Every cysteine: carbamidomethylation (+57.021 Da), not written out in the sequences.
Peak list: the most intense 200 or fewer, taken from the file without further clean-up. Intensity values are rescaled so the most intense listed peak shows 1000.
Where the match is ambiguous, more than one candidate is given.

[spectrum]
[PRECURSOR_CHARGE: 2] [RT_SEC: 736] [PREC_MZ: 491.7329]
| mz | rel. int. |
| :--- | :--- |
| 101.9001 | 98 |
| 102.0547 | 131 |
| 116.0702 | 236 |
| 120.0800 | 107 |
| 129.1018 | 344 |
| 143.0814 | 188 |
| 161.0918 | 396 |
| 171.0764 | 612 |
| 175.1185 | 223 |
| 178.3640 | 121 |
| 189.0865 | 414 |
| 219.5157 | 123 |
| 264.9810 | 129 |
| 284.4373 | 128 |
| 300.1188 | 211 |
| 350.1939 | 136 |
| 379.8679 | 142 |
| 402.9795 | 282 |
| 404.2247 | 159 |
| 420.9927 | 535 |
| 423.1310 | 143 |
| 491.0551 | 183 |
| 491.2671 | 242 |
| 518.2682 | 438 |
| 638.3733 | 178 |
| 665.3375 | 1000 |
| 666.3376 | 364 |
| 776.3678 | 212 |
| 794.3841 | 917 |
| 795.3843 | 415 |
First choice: STEFNTQR, 99%
Formula: C40H63N13O16
Mass error: -0.3 ppm
Matched intensity: 64%
Bonds covered: 5 of 7
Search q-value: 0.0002
Residues the ladder does not order: S1-T2, T6-Q7
Interpreted peaks: 102.05 (imm(E)) | 120.08 (imm(F)) | 161.09 (a2) | 171.08 (b2-H2O) | 175.12 (y1) | 189.09 (b2) | 300.12 (b3-H2O) | 404.22 (y3) | 518.27 (y4) | 665.34 (y5) | 666.34 (y5 isotope) | 776.37 (y6-H2O) | 794.38 (y6) | 795.38 (y6 isotope)

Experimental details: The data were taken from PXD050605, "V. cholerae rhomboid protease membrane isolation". organism=Vibrio cholerae O1 biovar El Tor str. N16961. Sample conditions: strain: N16961; material: membrane fraction; fraction: gel band 10. The protease here was trypsin. Recorded on Orbitrap Fusion Lumos.